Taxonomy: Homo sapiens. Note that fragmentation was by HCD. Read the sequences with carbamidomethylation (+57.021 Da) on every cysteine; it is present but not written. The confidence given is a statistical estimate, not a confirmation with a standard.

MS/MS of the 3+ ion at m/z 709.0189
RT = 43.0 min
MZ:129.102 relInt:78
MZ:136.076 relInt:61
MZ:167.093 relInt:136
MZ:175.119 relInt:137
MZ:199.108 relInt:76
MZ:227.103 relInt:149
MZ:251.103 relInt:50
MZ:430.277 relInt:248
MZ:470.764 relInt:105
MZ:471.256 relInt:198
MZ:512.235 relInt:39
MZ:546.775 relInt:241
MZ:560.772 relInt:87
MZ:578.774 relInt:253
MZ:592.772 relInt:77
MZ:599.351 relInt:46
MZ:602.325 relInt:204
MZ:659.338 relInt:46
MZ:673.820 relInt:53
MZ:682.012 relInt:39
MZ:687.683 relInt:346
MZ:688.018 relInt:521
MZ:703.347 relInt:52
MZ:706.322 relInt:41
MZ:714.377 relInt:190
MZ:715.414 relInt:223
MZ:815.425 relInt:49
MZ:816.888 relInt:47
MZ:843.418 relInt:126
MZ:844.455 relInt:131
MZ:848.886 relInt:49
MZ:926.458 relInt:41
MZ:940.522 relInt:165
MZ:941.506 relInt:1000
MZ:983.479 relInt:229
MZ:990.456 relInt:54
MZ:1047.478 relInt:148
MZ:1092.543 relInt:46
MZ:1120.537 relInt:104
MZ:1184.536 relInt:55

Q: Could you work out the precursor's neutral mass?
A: 2124.035 Da, from (m/z − 1.00728) × 3.

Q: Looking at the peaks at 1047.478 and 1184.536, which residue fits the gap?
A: The gap amounts to 137.058; the matching residue is histidine (H) at residue mass 137.059.

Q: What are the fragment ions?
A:
- y1, 175.119
- PE-CO internal, 199.108
- PE internal, 227.103
- y4, 430.277
- y9++, 471.256
- PEIGD internal, 512.235
- b10++, 592.772
- b5, 599.351
- y6, 602.325
- p-CH4SO+++, 687.683
- p-CH4SO+++ isotope, 688.018
- p-NH3+++, 703.347
- b6, 714.377
- y7, 715.414
- a7, 815.425
- b7, 843.418
- y8, 844.455
- b8-CH4SO, 926.458
- y9, 941.506
- b9-CH4SO, 983.479
- b8, 990.456
- b9, 1047.478
- b10-CH4SO, 1120.537
- b10, 1184.536

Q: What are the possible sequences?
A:
  RVLTEDEM[Oxidation]GHPEIGDAIAR | firm, 99%

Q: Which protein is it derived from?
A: Farnesyl pyrophosphate synthase (FDPS, P14324), residues 92 to 110.

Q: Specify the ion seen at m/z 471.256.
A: m/z 471.256, ion y9++, the last 9 residues (PEIGDAIAR), charge 2+.

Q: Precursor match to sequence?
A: Theoretical m/z = 709.0163, thus error = +3.7 ppm.